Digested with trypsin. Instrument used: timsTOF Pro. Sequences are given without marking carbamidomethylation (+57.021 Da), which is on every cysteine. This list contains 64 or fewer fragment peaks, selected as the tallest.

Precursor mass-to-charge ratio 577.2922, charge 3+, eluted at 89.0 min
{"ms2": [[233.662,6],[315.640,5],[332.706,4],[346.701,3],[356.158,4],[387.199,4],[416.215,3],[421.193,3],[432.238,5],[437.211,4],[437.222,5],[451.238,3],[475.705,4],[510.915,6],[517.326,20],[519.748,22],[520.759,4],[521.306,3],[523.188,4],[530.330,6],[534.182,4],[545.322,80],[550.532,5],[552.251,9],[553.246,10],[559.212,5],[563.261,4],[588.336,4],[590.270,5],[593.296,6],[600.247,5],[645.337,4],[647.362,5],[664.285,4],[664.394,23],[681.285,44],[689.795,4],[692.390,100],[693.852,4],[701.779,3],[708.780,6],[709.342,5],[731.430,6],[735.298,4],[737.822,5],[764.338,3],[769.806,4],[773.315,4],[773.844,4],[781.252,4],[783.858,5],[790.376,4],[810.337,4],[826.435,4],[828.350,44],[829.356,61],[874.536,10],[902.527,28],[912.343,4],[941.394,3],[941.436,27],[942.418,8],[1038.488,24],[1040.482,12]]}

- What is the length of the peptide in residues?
  Length: 13 residues.

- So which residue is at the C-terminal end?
  R = arginine.

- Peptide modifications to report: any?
  Modifications to report: none.

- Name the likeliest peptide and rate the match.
    RFQLFPLFEDFDR (0.99)

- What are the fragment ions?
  {"b5": 692.390, "b4": 545.322, "y5": 681.285, "y6": 828.350, "b7": 902.527, "y7": 941.436, "y8": 1038.488, "a5": 664.394, "y8++": 519.748, "a4": 517.326, "a7": 874.536, "y4": 552.251, "b3": 432.238, "y6-H2O": 810.337, "y3": 437.211, "b5++": 346.701}

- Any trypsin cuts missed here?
  1, after R1.

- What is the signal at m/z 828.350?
  Identity of m/z 828.350: y6 - the last 6 residues (FEDFDR), charge 1+.

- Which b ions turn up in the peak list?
  b3, b4, b5 and b7.